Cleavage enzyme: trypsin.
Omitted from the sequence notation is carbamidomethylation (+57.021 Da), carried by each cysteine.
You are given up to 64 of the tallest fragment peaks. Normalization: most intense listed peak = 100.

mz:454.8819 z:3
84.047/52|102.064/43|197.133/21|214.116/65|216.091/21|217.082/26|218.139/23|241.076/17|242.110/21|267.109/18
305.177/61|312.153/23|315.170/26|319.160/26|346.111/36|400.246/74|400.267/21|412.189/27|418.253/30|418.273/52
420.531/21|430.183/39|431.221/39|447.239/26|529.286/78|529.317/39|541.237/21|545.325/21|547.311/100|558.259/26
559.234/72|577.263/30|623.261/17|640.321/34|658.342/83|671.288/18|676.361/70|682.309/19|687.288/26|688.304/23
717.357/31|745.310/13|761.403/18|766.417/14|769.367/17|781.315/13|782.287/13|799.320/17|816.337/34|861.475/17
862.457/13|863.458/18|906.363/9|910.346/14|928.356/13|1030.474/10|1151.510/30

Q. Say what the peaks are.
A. b2 = 214.12, y3 = 305.18, b3 = 315.17, b4-H2O = 412.19, y4 = 418.27, y5 = 547.31, b5 = 559.23, y6-H2O = 658.34, y6 = 676.36, b6 = 687.29, b7-NH3 = 799.32, b7 = 816.34, b8-NH3 = 928.36, y9-H2O = 1030.47

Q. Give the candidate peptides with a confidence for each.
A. VNTDEQEELSAK (0.99)

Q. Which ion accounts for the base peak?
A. That peak, m/z 547.311, is y5: the last 5 residues (ELSAK), charge 1+.

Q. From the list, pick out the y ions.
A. y3, y4, y5 and y6.